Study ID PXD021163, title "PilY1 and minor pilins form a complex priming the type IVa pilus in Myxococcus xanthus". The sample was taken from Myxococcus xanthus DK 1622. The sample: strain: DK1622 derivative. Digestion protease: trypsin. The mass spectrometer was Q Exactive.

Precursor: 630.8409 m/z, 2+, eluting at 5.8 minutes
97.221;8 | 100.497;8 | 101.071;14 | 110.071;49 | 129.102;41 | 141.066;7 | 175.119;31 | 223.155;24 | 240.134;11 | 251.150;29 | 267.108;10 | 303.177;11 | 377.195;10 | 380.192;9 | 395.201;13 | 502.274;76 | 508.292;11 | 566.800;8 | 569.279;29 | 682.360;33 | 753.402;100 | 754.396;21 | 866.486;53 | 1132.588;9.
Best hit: KEHIAIHEAGR
Reliability: almost certain, 99%
Modified residues: none
Formula: C54H89N19O16
Calculated mass: 1259.6735 Da
Bonds covered: 8 of 10
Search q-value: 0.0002
Protein match: Small ribosomal subunit protein uS2 (rpsB, Q1D1H9)
Residues: 171-181
Taxon: Myxococcus xanthus
Residues whose order the peaks leave open: H7-E8, A9-G10
Matched peaks: 175.119 is y1, 303.177 is y3, 569.279 is y5, 682.360 is y6, 753.402 is y7, 866.486 is y8, 502.274 is y9++, 1132.588 is y10, 566.800 is y10++, 395.201 is b3, 508.292 is b4, 240.134 is b2-H2O, 377.195 is b3-H2O, 223.155 is int(HI-CO), 251.150 is int(HI), 267.108 is int(EH), 380.192 is int(EHI), 110.071 is immonium H